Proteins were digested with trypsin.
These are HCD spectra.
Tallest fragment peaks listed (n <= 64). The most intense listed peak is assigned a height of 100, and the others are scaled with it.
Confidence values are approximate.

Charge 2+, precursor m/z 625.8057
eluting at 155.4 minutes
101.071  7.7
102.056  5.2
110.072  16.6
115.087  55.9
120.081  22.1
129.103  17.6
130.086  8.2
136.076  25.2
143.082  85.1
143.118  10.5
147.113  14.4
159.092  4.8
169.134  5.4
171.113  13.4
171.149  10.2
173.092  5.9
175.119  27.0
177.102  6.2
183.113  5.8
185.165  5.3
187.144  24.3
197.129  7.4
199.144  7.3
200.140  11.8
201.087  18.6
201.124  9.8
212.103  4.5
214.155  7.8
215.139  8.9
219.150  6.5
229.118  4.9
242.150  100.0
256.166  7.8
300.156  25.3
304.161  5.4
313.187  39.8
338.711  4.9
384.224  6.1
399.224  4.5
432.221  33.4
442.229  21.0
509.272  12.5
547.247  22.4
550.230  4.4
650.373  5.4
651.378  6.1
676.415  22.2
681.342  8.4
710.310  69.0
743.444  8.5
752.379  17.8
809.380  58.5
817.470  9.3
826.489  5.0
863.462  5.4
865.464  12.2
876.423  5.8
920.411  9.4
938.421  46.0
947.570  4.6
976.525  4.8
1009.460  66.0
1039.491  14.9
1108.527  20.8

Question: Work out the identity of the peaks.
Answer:
175.12,y1
304.16,y2
432.22,y3
547.25,y4
710.31,y5
809.38,y6
938.42,y7
1009.46,y8
1108.53,y9
143.08,b1
242.15,b2
313.19,b3
442.23,b4
920.41,y7-H2O
115.09,a1
214.16,a2
143.12,internal VA-CO
171.11,internal VA
173.09,internal AE-CO
201.09,internal AE
201.12,internal EV-CO
229.12,internal EV
300.16,internal VAE
399.22,internal VAEV
101.07,imm Q
102.06,imm E
136.08,imm Y

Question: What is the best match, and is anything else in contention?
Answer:
1) [Carbamyl]-VVAEVYDQER (very high)

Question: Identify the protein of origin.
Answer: Poly(U)-binding-splicing factor PUF60 (PUF60, Q9UHX1), residues 542 to 551.

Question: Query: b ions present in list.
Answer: b1, b2, b3 and b4.

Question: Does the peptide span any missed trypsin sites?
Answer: None were missed.

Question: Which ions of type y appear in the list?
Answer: y1, y2, y3, y4, y5, y6, y7, y8 and y9.